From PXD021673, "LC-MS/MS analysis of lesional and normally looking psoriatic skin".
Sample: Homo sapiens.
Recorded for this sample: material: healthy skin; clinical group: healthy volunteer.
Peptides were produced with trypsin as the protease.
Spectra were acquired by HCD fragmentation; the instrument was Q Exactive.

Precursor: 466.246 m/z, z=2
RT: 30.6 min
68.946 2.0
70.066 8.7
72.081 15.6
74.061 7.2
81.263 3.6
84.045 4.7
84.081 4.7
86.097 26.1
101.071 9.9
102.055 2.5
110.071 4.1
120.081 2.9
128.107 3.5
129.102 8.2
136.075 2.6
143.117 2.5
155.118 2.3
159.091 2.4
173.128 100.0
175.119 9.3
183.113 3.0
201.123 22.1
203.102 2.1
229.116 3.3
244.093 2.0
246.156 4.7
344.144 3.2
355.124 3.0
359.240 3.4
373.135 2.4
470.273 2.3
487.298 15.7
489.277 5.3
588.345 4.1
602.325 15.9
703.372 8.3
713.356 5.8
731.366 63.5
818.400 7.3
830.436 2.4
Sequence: TVEDQLAR, probability 99%
Modified residues: none | Elemental formula: C38H66N12O15 | Monoisotopic mass: 930.4771 Da | Intensity explained: 81% | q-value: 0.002 | From protein: Non-selective voltage-gated ion channel VDAC1 (VDAC1, P21796) | Location: 86-93 | Species: Homo sapiens | Precursor neutral mass: 930.477 Da | Residues the ladder does not order: none
Peak labels: Imm-V (72.08) | a1 (74.06) | Imm-E-H2O (84.05) | Imm-L/I (86.10) | Imm-Q (101.07) | Imm-E (102.06) | a2 (173.13) | y1 (175.12) | b2-H2O (183.11) | b2 (201.12) | internal-DQ (244.09) | y2 (246.16) | internal-VED (344.14) | internal-EDQ-H2O (355.12) | y3 (359.24) | internal-EDQ (373.14) | y4-NH3 (470.27) | y4 (487.30) | y5 (602.33) | y6-H2O (713.36) | y6 (731.37) | y7 (830.44)